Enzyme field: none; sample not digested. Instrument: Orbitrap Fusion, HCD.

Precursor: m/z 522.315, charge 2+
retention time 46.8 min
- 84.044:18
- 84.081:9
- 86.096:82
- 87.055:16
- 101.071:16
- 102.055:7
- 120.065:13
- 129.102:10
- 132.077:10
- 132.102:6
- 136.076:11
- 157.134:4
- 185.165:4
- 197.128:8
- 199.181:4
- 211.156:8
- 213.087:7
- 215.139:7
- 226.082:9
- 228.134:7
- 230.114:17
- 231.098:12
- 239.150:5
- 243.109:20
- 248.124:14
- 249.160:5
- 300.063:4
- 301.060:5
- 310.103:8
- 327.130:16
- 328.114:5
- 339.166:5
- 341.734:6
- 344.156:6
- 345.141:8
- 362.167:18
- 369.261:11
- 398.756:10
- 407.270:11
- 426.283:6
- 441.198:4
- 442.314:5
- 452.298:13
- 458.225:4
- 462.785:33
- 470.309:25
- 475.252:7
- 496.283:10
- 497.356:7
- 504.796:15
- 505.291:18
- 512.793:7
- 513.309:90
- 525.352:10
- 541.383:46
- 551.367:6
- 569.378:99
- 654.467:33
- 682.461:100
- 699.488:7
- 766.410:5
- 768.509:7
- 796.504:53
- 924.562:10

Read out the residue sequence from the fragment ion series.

The precursor at m/z 522.315, charge 2+, has a neutral mass of 1042.615 Da.

y ions: C-terminus first, starting mass water plus a proton (19.018):
y1 120.065: +101.047 = T
y2 248.124: +128.059 = Q
y3 362.167: +114.043 = N
y4 475.252: +113.085 = L/I
MH+ minus the last y ion: 568.37 = an open gap

b ions, from the N-terminus, starting at a proton (1.007):
b 369.261: +368.254 = an open gap
b 470.309: +101.048 = T
b 569.378: +99.069 = V
b 682.461: +113.083 = L/I
b 796.504: +114.043 = N
b 924.562: +128.058 = Q
MH+ minus water minus the last b ion: 101.05 = T

These steps get as far as {368.254}TVLNQT, leaving the gaps open. L is written for L/I.

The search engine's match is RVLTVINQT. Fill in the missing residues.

The gap of 368.254 is RVL, calculated 368.254.
The peptide's calculated mass is 1042.613 Da.

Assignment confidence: very strong
Annotation:
682.461  b6
569.378  b5
513.309  precursor-H2O++
86.096  immonium L/I
796.504  b7
541.383  a5
654.467  a6
462.785  b8++
470.309  b4
243.109  NQ internal
362.167  y3
84.044  immonium Q-NH3
230.114  y2-H2O
87.055  immonium N
101.071  immonium Q
248.124  y2
120.065  y1
452.298  b4-H2O
231.098  y2-NH3
369.261  b3
924.562  b8
398.756  b7++
197.128  LT-H2O internal
345.141  y3-NH3
768.509  a7
228.134  IN internal
102.055  y1-H2O
475.252  y4
215.139  LT internal
341.734  b6++
344.156  y3-H2O
551.367  b5-H2O
239.150  b2-NH3
442.314  a4
458.225  y4-NH3